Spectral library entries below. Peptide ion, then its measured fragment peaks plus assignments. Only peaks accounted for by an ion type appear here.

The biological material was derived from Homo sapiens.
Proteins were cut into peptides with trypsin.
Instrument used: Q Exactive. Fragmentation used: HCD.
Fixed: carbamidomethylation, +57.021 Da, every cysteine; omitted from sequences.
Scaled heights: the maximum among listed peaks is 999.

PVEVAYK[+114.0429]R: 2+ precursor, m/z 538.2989
102.06  12 immonium E / 136.08  33 immonium Y / 158.09  12 y1-NH3 / 169.13  999 a2 /
175.12  177 y1 / 197.13  459 b2 / 201.12  59 VE-CO internal / 229.12  73 VE internal /
298.18  19 a3 / 300.16  11 EVA internal / 326.17  340 b3 / 328.19  18 VEV internal /
397.25  37 a4 / 400.23  33 y2-NH3 / 417.26  38 y2 / 425.24  90 b4 /
477.25  18 AYK[+114.0429] internal / 496.28  13 b5 / 563.30  25 y3-NH3 / 580.32  104 y3 /
634.33  17 y4-NH3 / 651.36  275 y4 / 733.40  13 y5-NH3 / 750.43  267 y5 /
861.46  59 y6-H2O / 879.47  561 y6 / 978.54  160 y7
Confidence: 0.99

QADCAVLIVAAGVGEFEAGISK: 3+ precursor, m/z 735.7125
120.08  966 immonium F / 129.10  508 y1-H2O / 143.08  147 AA internal / 143.12  178 AV-CO internal /
147.11  273 y1 / 157.10  124 GV internal / 171.11  241 AV internal / 185.17  134 VL-CO internal /
187.07  142 AD internal / 199.18  135 LI-CO internal / 200.10  248 b2 / 213.16  127 VL internal /
216.13  172 y2-H2O / 227.18  144 LI internal / 228.14  123 AGV internal / 234.15  782 y2 /
242.15  155 VAA internal / 277.12  160 EF internal / 299.17  141 VAAG internal / 331.14  158 CAV internal /
347.23  165 y3 / 404.25  484 y4 / 475.29  487 y5 / 529.17  165 b5-NH3 /
546.20  125 b5 / 604.33  179 y6 / 628.24  239 b6-NH3 / 645.27  466 b6 /
740.34  238 b7-H2O / 741.33  239 b7-NH3 / 751.40  331 y7 / 758.35  999 b7 /
853.43  182 b8-H2O / 854.42  166 b8-NH3 / 871.44  613 b8 / 880.45  206 y8 /
937.47  958 y9 / 1036.53  165 y10 / 1093.56  541 y11 / 1164.59  157 y12 /
1235.63  131 y13
Confidence: 0.99